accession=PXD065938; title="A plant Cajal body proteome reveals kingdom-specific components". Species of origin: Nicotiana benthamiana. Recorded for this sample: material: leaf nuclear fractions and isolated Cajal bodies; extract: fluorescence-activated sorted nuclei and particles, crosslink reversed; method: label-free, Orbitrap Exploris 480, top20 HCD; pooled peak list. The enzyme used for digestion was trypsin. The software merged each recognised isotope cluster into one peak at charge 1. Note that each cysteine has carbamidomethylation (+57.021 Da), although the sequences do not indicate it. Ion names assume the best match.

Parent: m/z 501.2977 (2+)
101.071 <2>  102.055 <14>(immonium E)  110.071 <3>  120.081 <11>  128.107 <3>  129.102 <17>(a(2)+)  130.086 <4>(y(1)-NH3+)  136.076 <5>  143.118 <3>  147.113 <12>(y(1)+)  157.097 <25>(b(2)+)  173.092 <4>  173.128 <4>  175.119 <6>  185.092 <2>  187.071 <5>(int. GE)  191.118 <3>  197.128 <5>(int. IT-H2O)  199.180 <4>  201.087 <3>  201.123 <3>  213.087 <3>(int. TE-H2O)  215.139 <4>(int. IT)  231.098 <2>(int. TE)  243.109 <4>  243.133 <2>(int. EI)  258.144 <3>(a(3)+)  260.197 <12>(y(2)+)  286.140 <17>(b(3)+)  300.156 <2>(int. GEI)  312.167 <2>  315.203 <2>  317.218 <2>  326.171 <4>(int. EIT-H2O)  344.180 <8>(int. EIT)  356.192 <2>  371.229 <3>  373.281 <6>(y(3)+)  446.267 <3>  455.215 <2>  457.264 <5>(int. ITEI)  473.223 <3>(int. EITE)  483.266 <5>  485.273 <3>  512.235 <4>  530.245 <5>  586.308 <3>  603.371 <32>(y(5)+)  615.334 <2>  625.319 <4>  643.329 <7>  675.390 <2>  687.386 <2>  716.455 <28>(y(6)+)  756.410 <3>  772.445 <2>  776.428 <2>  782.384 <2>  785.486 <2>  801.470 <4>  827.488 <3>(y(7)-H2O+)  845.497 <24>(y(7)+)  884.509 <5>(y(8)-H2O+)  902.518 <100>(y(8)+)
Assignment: VGEITEIIK
ID confidence: 99%
Precursor error: +0.4 ppm
Cleavages seen: 7 of 8
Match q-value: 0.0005
Precursor neutral mass: 1000.581 Da